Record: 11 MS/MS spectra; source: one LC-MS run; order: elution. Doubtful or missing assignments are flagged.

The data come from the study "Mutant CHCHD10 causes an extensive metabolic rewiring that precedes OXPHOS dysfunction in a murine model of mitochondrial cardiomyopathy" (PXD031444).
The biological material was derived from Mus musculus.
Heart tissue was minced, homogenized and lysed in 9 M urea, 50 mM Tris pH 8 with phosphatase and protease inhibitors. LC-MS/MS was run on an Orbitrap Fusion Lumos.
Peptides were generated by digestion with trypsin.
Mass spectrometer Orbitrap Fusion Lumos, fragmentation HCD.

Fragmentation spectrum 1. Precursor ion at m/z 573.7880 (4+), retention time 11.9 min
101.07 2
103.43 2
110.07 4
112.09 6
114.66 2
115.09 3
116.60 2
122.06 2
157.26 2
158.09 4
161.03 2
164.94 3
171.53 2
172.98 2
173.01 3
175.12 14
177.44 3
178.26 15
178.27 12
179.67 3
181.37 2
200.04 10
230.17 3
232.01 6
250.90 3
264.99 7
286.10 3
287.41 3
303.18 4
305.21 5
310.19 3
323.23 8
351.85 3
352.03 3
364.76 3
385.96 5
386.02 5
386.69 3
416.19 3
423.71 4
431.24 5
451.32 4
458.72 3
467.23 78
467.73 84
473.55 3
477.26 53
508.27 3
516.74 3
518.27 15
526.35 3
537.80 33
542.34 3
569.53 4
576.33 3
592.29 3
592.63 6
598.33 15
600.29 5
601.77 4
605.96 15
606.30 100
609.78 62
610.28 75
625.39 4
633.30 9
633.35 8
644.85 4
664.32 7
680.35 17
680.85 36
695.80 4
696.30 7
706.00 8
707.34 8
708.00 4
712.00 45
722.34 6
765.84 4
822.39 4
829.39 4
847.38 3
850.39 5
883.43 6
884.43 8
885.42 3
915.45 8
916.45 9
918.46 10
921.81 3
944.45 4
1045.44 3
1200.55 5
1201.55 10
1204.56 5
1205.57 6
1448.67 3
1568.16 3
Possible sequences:
#1 [+304.2071]-GDVGIRGDP[+15.9949]GDSGRDSQQR (moderate)
Precursor neutral mass: 2291.123 Da
Fragment matches: 101.07 (immonium Q); 112.09 (immonium R-NH3); 158.09 (y(1)-NH3); 175.12 (y(1)); 286.10 (int GDP[+15.9949]); 303.18 (y(2)); 305.21 (tag ion); 386.69 (y(6)-NH3++); 416.19 (int DSGR); 423.71 (y(7)++); 431.24 (y(3)); 467.23 (y(8)++); 467.73 (y(8)++ isotope); 477.26 (b(2)); 518.27 (y(4)); 537.80 (b(8)++); 569.53 (prec-NH3++++); 576.33 (b(3)); 592.29 (b(15)+++); 592.63 (b(15)+++ isotope); 605.96 (y(17)+++); 609.78 (y(11)++); 610.28 (y(11)++ isotope); 633.30 (y(5)); 633.35 (b(4)); 680.35 (b(11)++); 695.80 (y(13)++); 829.39 (y(7)-NH3); 850.39 (y(16)-NH3++)

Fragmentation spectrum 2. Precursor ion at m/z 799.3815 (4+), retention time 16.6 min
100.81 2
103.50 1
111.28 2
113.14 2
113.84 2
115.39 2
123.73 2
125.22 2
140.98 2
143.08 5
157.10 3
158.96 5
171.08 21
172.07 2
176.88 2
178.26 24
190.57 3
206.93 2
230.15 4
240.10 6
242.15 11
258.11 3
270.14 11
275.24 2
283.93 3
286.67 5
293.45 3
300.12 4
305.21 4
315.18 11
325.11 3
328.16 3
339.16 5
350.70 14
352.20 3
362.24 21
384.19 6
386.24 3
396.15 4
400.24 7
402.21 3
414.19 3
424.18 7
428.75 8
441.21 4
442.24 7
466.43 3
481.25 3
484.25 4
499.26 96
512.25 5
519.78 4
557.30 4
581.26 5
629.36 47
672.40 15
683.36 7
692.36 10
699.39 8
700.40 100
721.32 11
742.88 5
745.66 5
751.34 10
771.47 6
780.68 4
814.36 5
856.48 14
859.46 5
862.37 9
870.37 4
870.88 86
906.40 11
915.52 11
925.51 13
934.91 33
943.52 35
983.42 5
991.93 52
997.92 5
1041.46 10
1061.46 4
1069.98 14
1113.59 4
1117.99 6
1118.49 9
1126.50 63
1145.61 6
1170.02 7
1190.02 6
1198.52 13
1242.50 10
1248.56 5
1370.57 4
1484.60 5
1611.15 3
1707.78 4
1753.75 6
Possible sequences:
#1 [+304.2071]-GPP[+15.9949]GAVGSP[+15.9949]GVNGAP[+15.9949]GEAGRDGNP[+15.9949]GSDGPP[+15.9949]GR (moderate)
Precursor neutral mass: 3193.497 Da
Fragment matches: 143.08 (int P[+15.9949]G-CO); 157.10 (int VG); 171.08 (int P[+15.9949]G); 172.07 (int NG); 240.10 (int GSP[+15.9949]-H2O); 258.11 (int GSP[+15.9949]); 270.14 (int P[+15.9949]GV); 300.12 (int P[+15.9949]GE); 305.21 (tag ion); 328.16 (y(3)-NH3); 339.16 (int PP[+15.9949]GA); 362.24 (b(1)); 384.19 (int P[+15.9949]GVN); 441.21 (int P[+15.9949]GVNG); 442.24 (y(4)); 499.26 (y(5)); 512.25 (int P[+15.9949]GVNGA); 629.36 (b(4)); 672.40 (a(5)); 700.40 (b(5)); 721.32 (y(15)++); 751.34 (y(24)+++); 814.36 (y(17)++); 856.48 (b(7)); 862.37 (y(18)-NH3++); 870.88 (y(18)++); 906.40 (y(19)++); 915.52 (a(8)); 925.51 (b(8)-H2O); 934.91 (y(20)++); 943.52 (b(8)); 983.42 (y(21)-NH3++); 991.93 (y(21)++); 1041.46 (y(22)++); 1061.46 (y(23)-NH3++); 1069.98 (y(23)++); 1113.59 (b(10)); 1117.99 (y(24)-NH3++); 1118.49 (y(24)-NH3++ isotope); 1126.50 (y(24)++); 1170.02 (y(25)++); 1190.02 (y(26)-NH3++); 1198.52 (y(26)++)

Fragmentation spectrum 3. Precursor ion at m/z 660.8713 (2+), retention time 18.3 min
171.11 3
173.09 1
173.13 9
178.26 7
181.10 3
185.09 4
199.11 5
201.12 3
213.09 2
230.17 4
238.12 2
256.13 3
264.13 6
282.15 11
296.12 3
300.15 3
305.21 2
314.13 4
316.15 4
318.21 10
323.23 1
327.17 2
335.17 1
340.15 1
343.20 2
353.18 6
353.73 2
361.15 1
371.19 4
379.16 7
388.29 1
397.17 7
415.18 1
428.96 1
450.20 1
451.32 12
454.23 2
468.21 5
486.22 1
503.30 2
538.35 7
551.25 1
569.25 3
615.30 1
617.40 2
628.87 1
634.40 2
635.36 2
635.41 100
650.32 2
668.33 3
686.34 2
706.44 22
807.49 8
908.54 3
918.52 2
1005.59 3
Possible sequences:
#1 TVDPTTAPSK[+304.2071] (very strong)
Monoisotopic mass: 1319.7257 Da
Precursor neutral mass: 1319.728 Da
Fragment matches: 171.11 (int PT-CO); 173.09 (int TA); 173.13 (a(2)); 181.10 (int PT-H2O); 185.09 (int PS); 199.11 (int PT); 201.12 (b(2)); 213.09 (int DP); 238.12 (int APS-H2O); 256.13 (int APS); 282.15 (int PTT-H2O); 296.12 (int DPT-H2O); 300.15 (int PTT); 305.21 (tag ion); 314.13 (int DPT); 316.15 (b(3)); 371.19 (int PTTA); 415.18 (int DPTT); 451.32 (y(1)); 503.30 (y(7)++); 538.35 (y(2)); 615.30 (b(6)); 617.40 (y(3)-H2O); 635.41 (y(3)); 668.33 (b(7)-H2O); 686.34 (b(7)); 706.44 (y(4)); 807.49 (y(5)); 908.54 (y(6)); 1005.59 (y(7))

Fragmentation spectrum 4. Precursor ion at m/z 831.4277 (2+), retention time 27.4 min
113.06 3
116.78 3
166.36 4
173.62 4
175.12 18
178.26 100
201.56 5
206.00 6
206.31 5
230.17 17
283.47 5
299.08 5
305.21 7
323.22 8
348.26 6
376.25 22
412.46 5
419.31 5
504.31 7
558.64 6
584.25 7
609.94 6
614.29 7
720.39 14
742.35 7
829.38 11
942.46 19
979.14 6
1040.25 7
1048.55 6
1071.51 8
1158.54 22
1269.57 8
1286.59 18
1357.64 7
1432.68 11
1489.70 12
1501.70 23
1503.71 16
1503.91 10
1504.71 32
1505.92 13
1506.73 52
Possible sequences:
#1 [+304.2071]-AQSELSGAAD[-18.0106]EAAR (weak)
#2 [+304.2071]-AQSELSGAADE[-18.0106]AAR (very weak)
The fragments leave the site open.
Precursor neutral mass: 1660.841 Da
Fragment matches (first sequence): 175.12 (y(1)); 305.21 (tag ion); 348.26 (a(1)); 376.25 (b(1)); 504.31 (b(2)); 614.29 (y(6)); 720.39 (b(4)); 742.35 (y(8)); 829.38 (y(9)); 942.46 (y(10)); 1048.55 (b(8)); 1071.51 (y(11)); 1158.54 (y(12)); 1269.57 (y(13)-NH3); 1286.59 (y(13))

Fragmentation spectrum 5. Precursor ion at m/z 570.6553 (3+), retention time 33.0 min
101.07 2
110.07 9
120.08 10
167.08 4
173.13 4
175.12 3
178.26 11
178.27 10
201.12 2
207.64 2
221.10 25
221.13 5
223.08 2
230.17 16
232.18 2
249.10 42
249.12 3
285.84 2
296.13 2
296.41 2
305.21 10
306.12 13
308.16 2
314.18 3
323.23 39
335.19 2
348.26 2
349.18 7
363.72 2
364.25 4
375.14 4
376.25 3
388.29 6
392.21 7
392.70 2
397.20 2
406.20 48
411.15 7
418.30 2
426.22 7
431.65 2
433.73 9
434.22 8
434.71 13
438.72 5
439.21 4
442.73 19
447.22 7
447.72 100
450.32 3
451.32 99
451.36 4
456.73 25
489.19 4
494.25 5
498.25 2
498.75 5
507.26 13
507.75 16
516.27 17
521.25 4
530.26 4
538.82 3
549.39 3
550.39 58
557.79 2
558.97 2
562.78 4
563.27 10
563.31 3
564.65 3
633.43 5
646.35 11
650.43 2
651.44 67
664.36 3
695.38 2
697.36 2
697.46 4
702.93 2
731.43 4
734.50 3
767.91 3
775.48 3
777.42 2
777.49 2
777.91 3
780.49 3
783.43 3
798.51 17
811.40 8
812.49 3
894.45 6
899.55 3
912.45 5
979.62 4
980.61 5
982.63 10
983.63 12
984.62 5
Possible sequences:
#1 [+304.2071]-Q[-17.0265]HGSNTFTVK[+304.2071] (very weak)
#2 [+304.2071]-QHGSN[-17.0265]TFTVK[+304.2071] (very weak)
The fragments leave the site open.
Precursor neutral mass: 1708.944 Da
Fragment matches (first sequence): 110.07 (immonium H); 120.08 (immonium F); 173.13 (int TV-CO); 201.12 (int TV); 221.13 (int TF-CO); 249.12 (int TF); 305.21 (tag ion); 349.18 (b(4)++); 397.20 (b(5)-H2O++); 406.20 (b(5)++); 447.72 (b(6)-H2O++); 451.32 (y(1)); 456.73 (b(6)++); 521.25 (b(7)-H2O++); 530.26 (b(7)++); 550.39 (y(2)); 564.65 (prec-H2O+++); 633.43 (y(3)-H2O); 651.44 (y(3)); 697.36 (b(4)); 780.49 (y(4)-H2O); 798.51 (y(4)); 811.40 (b(5)); 899.55 (y(5)); 912.45 (b(6))

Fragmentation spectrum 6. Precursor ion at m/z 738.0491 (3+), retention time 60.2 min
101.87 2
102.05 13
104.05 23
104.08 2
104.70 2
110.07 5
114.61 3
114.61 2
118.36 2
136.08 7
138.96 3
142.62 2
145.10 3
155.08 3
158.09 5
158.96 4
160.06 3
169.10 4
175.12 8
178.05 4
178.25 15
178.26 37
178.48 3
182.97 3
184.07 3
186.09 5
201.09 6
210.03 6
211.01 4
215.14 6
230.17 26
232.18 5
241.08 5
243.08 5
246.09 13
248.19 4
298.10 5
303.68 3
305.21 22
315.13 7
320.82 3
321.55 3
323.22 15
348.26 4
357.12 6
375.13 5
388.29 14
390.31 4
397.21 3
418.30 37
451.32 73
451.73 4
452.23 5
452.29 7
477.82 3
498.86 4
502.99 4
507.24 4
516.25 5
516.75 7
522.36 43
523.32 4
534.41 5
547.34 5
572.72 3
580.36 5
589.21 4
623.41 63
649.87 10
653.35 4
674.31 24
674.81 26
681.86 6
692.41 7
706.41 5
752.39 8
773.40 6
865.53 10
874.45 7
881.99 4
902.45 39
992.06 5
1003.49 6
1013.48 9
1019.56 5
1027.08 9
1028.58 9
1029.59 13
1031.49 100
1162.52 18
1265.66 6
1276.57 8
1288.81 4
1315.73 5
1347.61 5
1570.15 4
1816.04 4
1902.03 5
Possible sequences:
#1 [+304.2071]-LED[-18.0106]EEEMNAELTAK[+304.2071] (weak)
#2 [+304.2071]-LEDE[-18.0106]EEMNAELTAK[+304.2071] (very weak)
The fragments leave the site open.
Precursor neutral mass: 2211.125 Da
Fragment matches (first sequence): 102.05 (immonium E); 104.05 (immonium M); 158.09 (int NA-CO); 186.09 (int NA); 201.09 (int AE); 215.14 (int LT); 246.09 (int MN); 305.21 (tag ion); 315.13 (int NAE); 357.12 (int EMN-H2O); 375.13 (int EMN); 390.31 (a(1)); 418.30 (b(1)); 451.32 (y(1)); 522.36 (y(2)); 547.34 (b(2)); 623.41 (y(3)); 773.40 (b(4)); 865.53 (y(5)); 874.45 (a(5)); 902.45 (b(5)); 1003.49 (a(6)); 1013.48 (b(6)-H2O); 1031.49 (b(6)); 1162.52 (b(7)); 1276.57 (b(8)); 1347.61 (b(9))

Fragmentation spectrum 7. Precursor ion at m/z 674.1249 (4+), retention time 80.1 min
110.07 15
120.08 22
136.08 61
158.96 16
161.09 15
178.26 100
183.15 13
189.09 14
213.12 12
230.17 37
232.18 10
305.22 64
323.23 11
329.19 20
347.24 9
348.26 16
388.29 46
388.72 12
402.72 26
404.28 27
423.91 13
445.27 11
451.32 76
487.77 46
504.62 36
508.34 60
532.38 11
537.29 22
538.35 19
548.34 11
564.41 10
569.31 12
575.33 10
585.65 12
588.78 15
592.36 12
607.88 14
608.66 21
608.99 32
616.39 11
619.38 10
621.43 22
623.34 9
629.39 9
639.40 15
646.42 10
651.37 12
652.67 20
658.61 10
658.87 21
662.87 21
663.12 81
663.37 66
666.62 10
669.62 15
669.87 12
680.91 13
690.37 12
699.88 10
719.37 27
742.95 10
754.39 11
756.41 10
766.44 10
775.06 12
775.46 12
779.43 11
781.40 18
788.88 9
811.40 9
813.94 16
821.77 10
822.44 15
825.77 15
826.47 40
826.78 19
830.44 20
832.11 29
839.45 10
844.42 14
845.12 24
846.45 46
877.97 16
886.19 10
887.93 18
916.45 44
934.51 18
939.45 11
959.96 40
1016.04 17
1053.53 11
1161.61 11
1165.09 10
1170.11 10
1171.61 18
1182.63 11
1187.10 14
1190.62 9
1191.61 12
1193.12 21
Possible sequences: unidentified
Precursor neutral mass: 2692.470 Da

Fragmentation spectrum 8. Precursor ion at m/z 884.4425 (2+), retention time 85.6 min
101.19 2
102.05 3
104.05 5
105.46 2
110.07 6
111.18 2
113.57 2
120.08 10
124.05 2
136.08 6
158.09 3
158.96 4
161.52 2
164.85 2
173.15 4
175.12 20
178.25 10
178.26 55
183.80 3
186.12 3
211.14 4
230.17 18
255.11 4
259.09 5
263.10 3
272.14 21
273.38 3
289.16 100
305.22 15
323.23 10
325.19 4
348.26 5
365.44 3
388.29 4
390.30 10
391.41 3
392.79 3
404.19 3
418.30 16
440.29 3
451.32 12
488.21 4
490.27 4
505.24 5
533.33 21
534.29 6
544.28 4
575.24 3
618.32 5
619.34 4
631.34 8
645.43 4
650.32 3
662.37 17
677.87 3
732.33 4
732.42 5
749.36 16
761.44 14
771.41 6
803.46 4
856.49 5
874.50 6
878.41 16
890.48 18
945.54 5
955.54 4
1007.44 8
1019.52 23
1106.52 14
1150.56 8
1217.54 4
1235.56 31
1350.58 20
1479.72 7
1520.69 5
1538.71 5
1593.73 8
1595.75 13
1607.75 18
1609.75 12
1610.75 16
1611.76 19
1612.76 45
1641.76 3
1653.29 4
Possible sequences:
#1 [+304.2071]-IDEVEEMLTN[+0.9840]NR (very strong)
Monoisotopic mass: 1766.8681 Da
Precursor neutral mass: 1766.870 Da
Fragment matches: 102.05 (immonium E); 104.05 (immonium M); 158.09 (y(1)-NH3); 175.12 (y(1)); 259.09 (int EE); 272.14 (y(2)-NH3); 289.16 (y(2)); 305.22 (tag ion); 390.30 (a(1)); 404.19 (y(3)); 418.30 (b(1)); 488.21 (y(4)-NH3); 505.24 (y(4)); 533.33 (b(2)); 618.32 (y(5)); 662.37 (b(3)); 732.33 (y(6)-NH3); 749.36 (y(6)); 761.44 (b(4)); 878.41 (y(7)); 890.48 (b(5)); 1007.44 (y(8)); 1019.52 (b(6)); 1106.52 (y(9)); 1150.56 (b(7)); 1217.54 (y(10)-H2O); 1235.56 (y(10)); 1350.58 (y(11)); 1479.72 (b(10))

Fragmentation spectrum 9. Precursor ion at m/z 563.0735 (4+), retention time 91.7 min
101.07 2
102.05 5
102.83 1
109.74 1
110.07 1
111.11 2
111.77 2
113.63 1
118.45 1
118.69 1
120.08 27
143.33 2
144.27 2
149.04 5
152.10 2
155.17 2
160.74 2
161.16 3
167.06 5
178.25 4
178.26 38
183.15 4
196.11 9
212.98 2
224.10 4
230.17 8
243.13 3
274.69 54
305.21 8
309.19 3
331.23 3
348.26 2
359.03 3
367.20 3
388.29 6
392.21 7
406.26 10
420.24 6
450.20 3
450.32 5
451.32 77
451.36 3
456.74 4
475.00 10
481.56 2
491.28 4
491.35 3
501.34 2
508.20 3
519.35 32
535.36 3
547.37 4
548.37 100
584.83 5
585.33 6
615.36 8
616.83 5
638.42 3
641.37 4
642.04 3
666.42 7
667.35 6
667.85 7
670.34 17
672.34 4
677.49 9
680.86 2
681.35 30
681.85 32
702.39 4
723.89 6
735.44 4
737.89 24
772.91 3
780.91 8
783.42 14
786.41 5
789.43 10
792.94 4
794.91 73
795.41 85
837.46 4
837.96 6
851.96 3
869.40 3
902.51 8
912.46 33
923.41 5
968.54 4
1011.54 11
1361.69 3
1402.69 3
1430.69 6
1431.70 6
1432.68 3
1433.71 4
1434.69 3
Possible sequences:
#1 [+304.2071]-TLFSSQIEELNLPK[+304.2071] + a sodium ion in place of a proton (+21.982 Da) (site open) (strong)
Precursor neutral mass: 2248.265 Da
Fragment matches: 101.07 (immonium Q); 102.05 (immonium E); 120.08 (immonium F); 274.69 (y(2)++); 305.21 (tag ion); 331.23 (y(3)++); 406.26 (b(1)); 450.20 (int FSSQ); 451.32 (y(1)); 501.34 (b(2)-H2O); 508.20 (int E[+21.9819]ELN); 519.35 (b(2)); 548.37 (y(2)); 584.83 (y(7)++); 585.33 (y(7)++ isotope); 638.42 (a(3)); 641.37 (y(8)++); 666.42 (b(3)); 735.44 (b(4)-H2O); 783.42 (y(11)-H2O++); 968.54 (b(6)); 1361.69 (b(9))

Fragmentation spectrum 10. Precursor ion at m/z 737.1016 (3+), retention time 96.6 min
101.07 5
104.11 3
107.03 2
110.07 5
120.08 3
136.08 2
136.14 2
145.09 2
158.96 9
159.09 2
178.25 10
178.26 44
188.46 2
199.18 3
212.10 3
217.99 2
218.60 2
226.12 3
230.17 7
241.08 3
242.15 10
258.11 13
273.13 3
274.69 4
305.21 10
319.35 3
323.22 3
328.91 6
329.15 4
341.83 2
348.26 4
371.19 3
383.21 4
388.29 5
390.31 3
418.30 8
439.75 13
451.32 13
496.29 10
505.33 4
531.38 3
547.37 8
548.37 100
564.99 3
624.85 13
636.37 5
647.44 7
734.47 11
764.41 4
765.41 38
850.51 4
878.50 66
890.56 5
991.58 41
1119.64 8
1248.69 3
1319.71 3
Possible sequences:
#1 [+304.2071]-LSMELLQEAGVSVPK[+304.2071] (very strong)
Monoisotopic mass: 2208.2685 Da
Precursor neutral mass: 2208.283 Da
Fragment matches: 101.07 (immonium Q); 242.15 (int LQ); 258.11 (int QE); 274.69 (y(2)++); 305.21 (tag ion); 329.15 (int QEA); 371.19 (int LQE); 390.31 (a(1)); 418.30 (b(1)); 451.32 (y(1)); 505.33 (b(2)); 548.37 (y(2)); 636.37 (b(3)); 647.44 (y(3)); 734.47 (y(4)); 765.41 (b(4)); 850.51 (a(5)); 878.50 (b(5)); 890.56 (y(6)); 991.58 (b(6)); 1119.64 (b(7)); 1248.69 (b(8)); 1319.71 (b(9))

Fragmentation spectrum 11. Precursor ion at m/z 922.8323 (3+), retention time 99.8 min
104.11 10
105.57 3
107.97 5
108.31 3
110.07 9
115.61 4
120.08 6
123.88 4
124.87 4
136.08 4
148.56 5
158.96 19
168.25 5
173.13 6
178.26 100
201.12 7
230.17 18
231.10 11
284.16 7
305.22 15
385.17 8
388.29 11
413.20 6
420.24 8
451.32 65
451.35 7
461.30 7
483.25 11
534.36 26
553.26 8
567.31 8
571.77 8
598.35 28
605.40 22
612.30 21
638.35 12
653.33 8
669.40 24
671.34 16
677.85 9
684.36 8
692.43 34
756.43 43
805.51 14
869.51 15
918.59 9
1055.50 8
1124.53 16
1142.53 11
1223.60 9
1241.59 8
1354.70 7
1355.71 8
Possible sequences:
#1 LGPSQSTPTGESVISITELISAM[+15.9949]K[+304.2071] (strong)
Monoisotopic mass: 2765.4693 Da
Precursor neutral mass: 2765.475 Da
Fragment matches: 305.22 (tag ion); 385.17 (int PTGE); 451.32 (y(1)); 483.25 (b(5)); 534.36 (y(2)-CH4SO); 553.26 (b(6)-NH3); 598.35 (y(2)); 605.40 (y(3)-CH4SO); 653.33 (b(7)-H2O); 669.40 (y(3)); 671.34 (b(7)); 692.43 (y(4)-CH4SO); 756.43 (y(4)); 805.51 (y(5)-CH4SO); 869.51 (y(5)); 918.59 (y(6)-CH4SO); 1055.50 (b(11)); 1124.53 (b(12)-H2O); 1142.53 (b(12)); 1223.60 (b(13)-H2O); 1241.59 (b(13)); 1354.70 (b(14))